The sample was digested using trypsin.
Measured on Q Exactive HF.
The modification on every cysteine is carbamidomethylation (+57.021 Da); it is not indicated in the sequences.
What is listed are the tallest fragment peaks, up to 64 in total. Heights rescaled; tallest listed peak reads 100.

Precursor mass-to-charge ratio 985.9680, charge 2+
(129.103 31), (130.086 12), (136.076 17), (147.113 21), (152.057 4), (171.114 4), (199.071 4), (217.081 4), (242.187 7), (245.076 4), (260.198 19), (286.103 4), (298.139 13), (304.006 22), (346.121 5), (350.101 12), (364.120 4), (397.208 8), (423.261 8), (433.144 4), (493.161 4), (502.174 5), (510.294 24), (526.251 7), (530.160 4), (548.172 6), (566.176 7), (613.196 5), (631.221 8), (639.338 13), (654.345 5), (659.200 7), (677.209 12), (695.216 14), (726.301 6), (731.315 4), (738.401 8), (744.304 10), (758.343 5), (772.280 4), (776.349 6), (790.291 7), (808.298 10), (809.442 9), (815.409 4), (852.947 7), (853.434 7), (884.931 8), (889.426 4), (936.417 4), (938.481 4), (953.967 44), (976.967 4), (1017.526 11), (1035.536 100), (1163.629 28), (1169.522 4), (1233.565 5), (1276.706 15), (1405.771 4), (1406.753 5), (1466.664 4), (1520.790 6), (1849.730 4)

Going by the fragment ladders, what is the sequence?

With m/z 985.9680 and charge 2+, the precursor has a neutral mass of 1969.921 Da.

y-ion series, C-terminus onward, starting at 19.018 (water plus a proton):
y1 147.113: +128.095 = K
y2 260.198: +113.085 = L/I
y3 423.261: +163.063 = Y
y4 510.294: +87.033 = S
y5 639.338: +129.044 = E
y6 738.401: +99.063 = V
y7 809.442: +71.041 = A
y8 938.481: +129.039 = E
y9 1035.536: +97.055 = P
y10 1163.629: +128.093 = K
y11 1276.706: +113.077 = L/I
y13 1520.790: +244.084 = a mass that would fit D + E, or M(+15.99) + P
Difference between MH+ and the last y ion: 450.14 = an open gap

Beginning at a proton (1.007), read the b ions from the N-terminus:
b(n) 350.101: +349.094 = an open gap
b(n) 566.176: +216.075 = a mass that would fit D + T, or E + S
b(n) 695.216: +129.040 = E
b(n) 808.298: +113.082 = L/I

Joining the ladders at b 350.101 and y 1520.790: 101.05 = T
Joining the ladders at b 566.176 and y 1520.790: 115.03 = D

These singly charged ions give only part of the sequence: [349.094]TDELKPEAVESYLK. Leu and Ile weigh the same, so both are written L.

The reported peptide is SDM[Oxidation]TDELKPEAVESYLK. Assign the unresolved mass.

349.094 = SDM[Oxidation] (calculated 349.094)
Peptide mass: 1969.919 Da (calculated).

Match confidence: near certain, 99%
Interpreted peaks: y1 = 147.113 | y2 = 260.198 | y3 = 423.261 | y4 = 510.294 | y5 = 639.338 | y6 = 738.401 | y7 = 809.442 | y8 = 938.481 | y9 = 1035.536 | y10 = 1163.629 | y11 = 1276.706 | y12 = 1405.771 | y13 = 1520.790 | y15++ = 884.931 | b3 = 350.101 | b5 = 566.176 | b6 = 695.216 | b7 = 808.298 | b13++ = 731.315 | y1-H2O = 129.103 | y1-NH3 = 130.086 | y2-H2O = 242.187 | y9-H2O = 1017.526 | b3-CH4SO = 286.103 | b4-H2O = 433.144 | b5-CH4SO = 502.174 | b5-H2O = 548.172 | b6-CH4SO = 631.221 | b6-H2O = 677.209 | b7-CH4SO = 744.304 | b7-H2O = 790.291 | prec-CH4SO++ = 953.967 | prec-H2O++ = 976.967 | int(AV) = 171.114 | int(TD-H2O) = 199.071 | int(TD) = 217.081 | int(DE) = 245.076 | int(PEA) = 298.139 | int(TDE) = 346.121 | int(DM[Oxidation]T) = 364.120 | int(PEAV) = 397.208 | int(M[Oxidation]TDE) = 493.161 | int(PEAVE) = 526.251 | immonium Y = 136.076